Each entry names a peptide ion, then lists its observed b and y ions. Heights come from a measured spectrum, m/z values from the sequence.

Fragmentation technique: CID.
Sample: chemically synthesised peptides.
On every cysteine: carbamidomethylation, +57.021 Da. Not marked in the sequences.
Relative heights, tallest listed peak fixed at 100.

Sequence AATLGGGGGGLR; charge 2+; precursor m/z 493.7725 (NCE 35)
175.119|3 <y1>, 244.129|11 <b3>
345.224|3 <y3>, 357.213|16 <b4>
372.212|3 <y9²⁺>, 402.246|5 <y4>
414.235|29 <b5>, 422.735|45 <y10²⁺>
458.254|2 <y11²⁺>, 459.267|8 <y5>
471.256|5 <b6>, 516.289|13 <y6>
528.278|3 <b7>, 573.310|39 <y7>
585.299|3 <b8>, 630.332|100 <y8>
743.416|15 <y9>, 812.426|5 <b11>
844.464|5 <y10>

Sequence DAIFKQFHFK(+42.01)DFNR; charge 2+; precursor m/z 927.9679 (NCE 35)
289.162|1 <y2>, 300.155|10 <b3>
425.727|2 <b7²⁺>, 436.230|47 <y3>
447.224|7 <b4>, 494.256|3 <b8²⁺>
551.257|27 <y4>, 567.790|2 <b9²⁺>
575.319|4 <b5>, 576.783|1 <y8²⁺>
640.812|3 <y9²⁺>, 652.843|2 <b10²⁺>
703.377|22 <b6>, 704.860|33 <y10²⁺>
710.356|2 <b11²⁺>, 721.363|32 <y5>
778.394|76 <y11²⁺>, 783.891|2 <b12²⁺>
834.936|27 <y12²⁺>, 840.912|5 <b13²⁺>
850.446|22 <b7>, 868.431|60 <y6>
870.454|100 <y13²⁺>, 987.505|35 <b8>
1005.490|88 <y7>, 1134.573|22 <b9>
1152.558|97 <y8>, 1280.617|91 <y9>
1304.679|26 <b10>, 1408.712|23 <y10>
1419.706|54 <b11>, 1555.781|11 <y11>
1566.774|5 <b12>, 1680.817|9 <b13>

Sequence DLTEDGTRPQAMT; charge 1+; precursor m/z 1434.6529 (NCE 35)
547.254|3 <y5>, 861.425|100 <y8>
888.406|8 <b8>, 976.452|10 <y9>
1105.494|1 <y10>, 1113.517|2 <b10>
1184.554|1 <b11>, 1206.542|2 <y11>
1315.595|9 <b12>, 1319.626|56 <y12>

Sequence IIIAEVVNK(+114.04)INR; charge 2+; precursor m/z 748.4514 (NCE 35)
227.175|11 <b2>, 289.162|37 <y2>
340.259|13 <b3>, 402.246|32 <y3>
411.297|15 <b4>, 429.251|3 <y6²⁺>
478.785|4 <y7²⁺>, 540.339|23 <b5>
543.307|8 <y8²⁺>, 547.832|6 <b9²⁺>
578.825|27 <y9²⁺>, 604.374|3 <b10²⁺>
635.367|90 <y10²⁺>, 639.408|51 <b6>
644.384|36 <y4>, 661.396|5 <b11²⁺>
691.909|98 <y11²⁺>, 738.476|92 <b7>
758.427|100 <y5>, 852.519|13 <b8>
857.495|96 <y6>, 956.564|63 <y7>
1085.606|45 <y8>, 1094.657|22 <b9>
1156.643|36 <y9>, 1207.741|36 <b10>
1269.727|16 <y10>, 1321.784|21 <b11>

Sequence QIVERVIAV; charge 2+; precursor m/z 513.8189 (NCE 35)
189.123|66 <y2>, 242.150|16 <b2>
302.207|8 <y3>, 341.218|10 <b3>
363.219|5 <b6²⁺>, 393.248|8 <y7²⁺>
401.276|4 <y4>, 419.761|35 <b7²⁺>
449.790|5 <y8²⁺>, 455.279|100 <b8²⁺>
470.261|4 <b4>, 557.377|12 <y5>
626.362|2 <b5>, 686.420|22 <y6>
725.430|13 <b6>, 785.488|49 <y7>
838.515|53 <b7>, 909.552|6 <b8>